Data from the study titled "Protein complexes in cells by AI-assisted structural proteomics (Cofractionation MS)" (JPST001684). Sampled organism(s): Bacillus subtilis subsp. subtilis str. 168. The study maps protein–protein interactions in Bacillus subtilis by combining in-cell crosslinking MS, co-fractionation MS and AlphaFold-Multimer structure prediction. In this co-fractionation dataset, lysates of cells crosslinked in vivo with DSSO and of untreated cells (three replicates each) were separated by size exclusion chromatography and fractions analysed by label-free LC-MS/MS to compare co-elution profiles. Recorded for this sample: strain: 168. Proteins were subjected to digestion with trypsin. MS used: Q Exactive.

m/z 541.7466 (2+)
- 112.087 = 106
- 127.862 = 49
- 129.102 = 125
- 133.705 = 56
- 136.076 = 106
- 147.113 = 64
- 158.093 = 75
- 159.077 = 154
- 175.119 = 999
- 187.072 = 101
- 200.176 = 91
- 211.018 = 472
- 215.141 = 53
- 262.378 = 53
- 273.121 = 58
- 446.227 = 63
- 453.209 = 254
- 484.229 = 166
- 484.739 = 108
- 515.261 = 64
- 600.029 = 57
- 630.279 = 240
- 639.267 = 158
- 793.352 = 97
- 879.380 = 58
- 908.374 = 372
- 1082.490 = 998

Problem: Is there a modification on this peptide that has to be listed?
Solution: No modifications to list.

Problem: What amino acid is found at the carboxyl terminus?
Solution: It is arginine (R).

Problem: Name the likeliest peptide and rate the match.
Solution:
* DATRADYDR (99%)

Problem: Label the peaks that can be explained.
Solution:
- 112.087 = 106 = imm. R-NH3
- 127.862 = 49 = unknown
- 129.102 = 125 = unknown
- 133.705 = 56 = unknown
- 136.076 = 106 = imm. Y
- 147.113 = 64 = unknown
- 158.093 = 75 = y1-NH3+
- 159.077 = 154 = a2+
- 175.119 = 999 = y1+
- 187.072 = 101 = b2+
- 200.176 = 91 = unknown
- 211.018 = 472 = unknown
- 215.141 = 53 = unknown
- 262.378 = 53 = unknown
- 273.121 = 58 = y2-NH3+
- 446.227 = 63 = unknown
- 453.209 = 254 = y3+
- 484.229 = 166 = y8++
- 484.739 = 108 = unknown
- 515.261 = 64 = b5+
- 600.029 = 57 = unknown
- 630.279 = 240 = b6+
- 639.267 = 158 = y5+
- 793.352 = 97 = b7+
- 879.380 = 58 = y7-NH3+
- 908.374 = 372 = b8+
- 1082.490 = 998 = parent+

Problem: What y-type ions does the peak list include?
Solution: y1, y3, y5 and y8.

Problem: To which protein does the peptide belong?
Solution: Uncharacterized oxidoreductase DltE (dltE, P39577), residues 234 to 242.

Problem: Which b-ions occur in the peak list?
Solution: b2, b5, b6, b7 and b8.

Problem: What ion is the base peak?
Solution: m/z 175.119 corresponds to y1+, i.e. the last residue (R), charge 1+.